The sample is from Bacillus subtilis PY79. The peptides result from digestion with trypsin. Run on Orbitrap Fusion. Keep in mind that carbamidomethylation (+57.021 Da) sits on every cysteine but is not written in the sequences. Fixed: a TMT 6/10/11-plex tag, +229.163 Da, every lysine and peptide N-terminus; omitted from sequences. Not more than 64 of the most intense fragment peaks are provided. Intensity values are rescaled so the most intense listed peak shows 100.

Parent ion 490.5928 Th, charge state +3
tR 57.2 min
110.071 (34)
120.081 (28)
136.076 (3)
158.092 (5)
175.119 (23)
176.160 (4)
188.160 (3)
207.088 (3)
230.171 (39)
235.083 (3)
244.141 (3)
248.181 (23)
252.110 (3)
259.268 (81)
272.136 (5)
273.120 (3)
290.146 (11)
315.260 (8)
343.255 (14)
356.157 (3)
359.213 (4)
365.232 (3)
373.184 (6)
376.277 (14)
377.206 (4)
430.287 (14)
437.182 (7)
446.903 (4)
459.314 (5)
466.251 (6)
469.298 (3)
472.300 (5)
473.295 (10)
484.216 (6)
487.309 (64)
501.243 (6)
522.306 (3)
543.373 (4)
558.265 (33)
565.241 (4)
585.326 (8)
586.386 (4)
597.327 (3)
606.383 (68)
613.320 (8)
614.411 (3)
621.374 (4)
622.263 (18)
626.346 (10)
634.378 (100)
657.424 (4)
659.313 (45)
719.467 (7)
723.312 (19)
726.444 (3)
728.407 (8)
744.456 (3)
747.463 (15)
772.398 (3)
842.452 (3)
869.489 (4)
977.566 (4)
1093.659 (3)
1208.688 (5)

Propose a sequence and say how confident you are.
- ISGFITGQM[Oxidation]N[Deamidated]R (0.99)

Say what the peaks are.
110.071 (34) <?>
120.081 (28) <imm. F>
136.076 (3) <?>
158.092 (5) <y1-NH3>
175.119 (23) <y1>
176.160 (4) <?>
188.160 (3) <?>
207.088 (3) <?>
230.171 (39) <cleaved tag>
235.083 (3) <?>
244.141 (3) <?>
248.181 (23) <?>
252.110 (3) <?>
259.268 (81) <?>
272.136 (5) <y2-H2O>
273.120 (3) <y2-NH3>
290.146 (11) <y2>
315.260 (8) <a1>
343.255 (14) <b1>
356.157 (3) <?>
359.213 (4) <?>
365.232 (3) <?>
373.184 (6) <y3-CH4SO>
376.277 (14) <?>
377.206 (4) <?>
430.287 (14) <b2>
437.182 (7) <y3>
446.903 (4) <?>
459.314 (5) <a3>
466.251 (6) <?>
469.298 (3) <b3-H2O>
472.300 (5) <?>
473.295 (10) <?>
484.216 (6) <?>
487.309 (64) <b3>
501.243 (6) <y4-CH4SO>
522.306 (3) <?>
543.373 (4) <?>
558.265 (33) <y5-CH4SO>
565.241 (4) <y4>
585.326 (8) <?>
586.386 (4) <?>
597.327 (3) <?>
606.383 (68) <a4>
613.320 (8) <?>
614.411 (3) <?>
621.374 (4) <?>
622.263 (18) <y5>
626.346 (10) <?>
634.378 (100) <b4>
657.424 (4) <?>
659.313 (45) <y6-CH4SO>
719.467 (7) <a5>
723.312 (19) <y6>
726.444 (3) <?>
728.407 (8) <?>
744.456 (3) <?>
747.463 (15) <b5>
772.398 (3) <y7-CH4SO>
842.452 (3) <?>
869.489 (4) <?>
977.566 (4) <?>
1093.659 (3) <?>
1208.688 (5) <?>